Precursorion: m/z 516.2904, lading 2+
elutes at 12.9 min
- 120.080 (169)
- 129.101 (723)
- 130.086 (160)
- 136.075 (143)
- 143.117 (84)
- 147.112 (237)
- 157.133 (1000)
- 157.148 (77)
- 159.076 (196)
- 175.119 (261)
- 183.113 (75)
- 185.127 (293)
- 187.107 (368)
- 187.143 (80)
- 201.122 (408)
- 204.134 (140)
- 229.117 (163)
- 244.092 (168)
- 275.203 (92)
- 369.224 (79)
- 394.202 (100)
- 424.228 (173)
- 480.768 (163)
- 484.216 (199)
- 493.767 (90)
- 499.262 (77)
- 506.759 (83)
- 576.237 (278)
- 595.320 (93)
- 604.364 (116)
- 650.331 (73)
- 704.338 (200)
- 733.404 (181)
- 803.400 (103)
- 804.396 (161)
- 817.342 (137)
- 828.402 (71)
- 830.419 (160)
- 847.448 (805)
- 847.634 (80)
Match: ALNEESLKK, confident
Elemental formula: C44H78N12O16
Monoisotopic mass: 1030.5659 Da
Precursor error: +0.4 ppm
Explained intensity: 58%
Backbone bonds with an ion: 6 of 8
Protein: UBA domain-containing protein (CELE_F49C12.9, P90879)
Residues: 54-62
Species: Caenorhabditis elegans
Residues the ladder does not order: E5-L7
Explained peaks:
- 120.080 (169) n/a
- 129.101 (723) y1-H2O
- 130.086 (160) y1-NH3
- 136.075 (143) n/a
- 143.117 (84) n/a
- 147.112 (237) y1
- 157.133 (1000) a2
- 157.148 (77) n/a
- 159.076 (196) n/a
- 175.119 (261) n/a
- 183.113 (75) int. SL-H2O
- 185.127 (293) b2
- 187.107 (368) n/a
- 187.143 (80) n/a
- 201.122 (408) int. SL
- 204.134 (140) n/a
- 229.117 (163) n/a
- 244.092 (168) int. NE
- 275.203 (92) y2
- 369.224 (79) n/a
- 394.202 (100) n/a
- 424.228 (173) y7²⁺
- 480.768 (163) y8²⁺
- 484.216 (199) n/a
- 493.767 (90) n/a
- 499.262 (77) n/a
- 506.759 (83) n/a
- 576.237 (278) n/a
- 595.320 (93) n/a
- 604.364 (116) y5
- 650.331 (73) n/a
- 704.338 (200) n/a
- 733.404 (181) y6
- 803.400 (103) n/a
- 804.396 (161) n/a
- 817.342 (137) n/a
- 828.402 (71) n/a
- 830.419 (160) y7-NH3
- 847.448 (805) y7
- 847.634 (80) n/a

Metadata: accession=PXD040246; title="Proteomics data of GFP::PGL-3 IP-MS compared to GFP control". organism=Caenorhabditis elegans. Cleavage enzyme: trypsin. Instrument: Orbitrap Exploris 480; fragmentation: HCD.